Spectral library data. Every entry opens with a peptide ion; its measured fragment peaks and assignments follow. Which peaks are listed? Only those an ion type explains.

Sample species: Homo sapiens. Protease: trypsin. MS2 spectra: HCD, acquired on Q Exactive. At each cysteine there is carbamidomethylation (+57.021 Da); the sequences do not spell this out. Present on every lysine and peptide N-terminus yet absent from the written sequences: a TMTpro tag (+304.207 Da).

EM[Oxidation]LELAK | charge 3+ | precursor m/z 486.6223
102.055 : 37 immonium E / 157.134 : 4 internal-LA-CO / 185.128 : 2 internal-LA / 215.139 : 6 internal-LE-CO
243.134 : 7 internal-LE / 305.214 : 23 whole tag / 406.262 : 8 a1+ / 434.257 : 98 b1+
451.320 : 65 y1+ / 517.294 : 31 b2-CH4SO+ / 522.357 : 68 y2+ / 563.283 : 3 b2-H2O+
581.292 : 100 b2+ / 630.378 : 13 b3-CH4SO+ / 635.441 : 26 y3+ / 666.381 : 14 a3+
694.376 : 33 b3+ / 746.471 : 3 y4-H2O+ / 759.421 : 20 b4-CH4SO+ / 764.485 : 3 y4+
795.423 : 4 a4+ / 823.419 : 21 b4+
Certainty: 0.99